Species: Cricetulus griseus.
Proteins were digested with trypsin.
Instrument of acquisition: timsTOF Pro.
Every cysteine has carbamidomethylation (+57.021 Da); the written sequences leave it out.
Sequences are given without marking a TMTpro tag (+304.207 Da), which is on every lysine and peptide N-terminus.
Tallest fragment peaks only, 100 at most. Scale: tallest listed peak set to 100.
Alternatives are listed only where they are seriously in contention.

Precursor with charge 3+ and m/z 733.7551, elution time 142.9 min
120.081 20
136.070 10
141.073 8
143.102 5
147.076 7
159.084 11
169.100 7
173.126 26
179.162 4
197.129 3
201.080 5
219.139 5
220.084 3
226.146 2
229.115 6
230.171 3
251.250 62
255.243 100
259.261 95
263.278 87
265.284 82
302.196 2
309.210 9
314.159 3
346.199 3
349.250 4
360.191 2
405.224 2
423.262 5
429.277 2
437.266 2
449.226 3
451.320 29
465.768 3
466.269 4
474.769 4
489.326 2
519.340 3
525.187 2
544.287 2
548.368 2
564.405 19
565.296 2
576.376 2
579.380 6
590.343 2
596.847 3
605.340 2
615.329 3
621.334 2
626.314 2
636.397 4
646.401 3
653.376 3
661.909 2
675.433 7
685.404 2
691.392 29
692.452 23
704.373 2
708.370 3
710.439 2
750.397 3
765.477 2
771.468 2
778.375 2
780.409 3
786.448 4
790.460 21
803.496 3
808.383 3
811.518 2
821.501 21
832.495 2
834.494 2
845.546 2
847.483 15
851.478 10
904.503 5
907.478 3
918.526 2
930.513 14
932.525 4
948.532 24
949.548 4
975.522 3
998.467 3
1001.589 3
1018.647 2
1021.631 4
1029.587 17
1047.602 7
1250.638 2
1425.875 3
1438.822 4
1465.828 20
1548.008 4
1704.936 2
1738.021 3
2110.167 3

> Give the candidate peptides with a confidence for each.
TIGDVGTVMSLEQIK - very strong, 99%

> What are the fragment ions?
y1 451.320; y2 564.405; y3 692.452; y4 821.501; y6 1021.631; b2 519.340; b3 576.376; b4 691.392; b5 790.460; b6 847.483; b7 948.532; b8 1047.602; y3-NH3 675.433; y4-H2O 803.496; b7-H2O 930.513; b8-H2O 1029.587; a3 548.368

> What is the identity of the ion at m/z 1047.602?
The peak at m/z 1047.602 is b8: the first 8 residues (TIGDVGTV), charge 1+.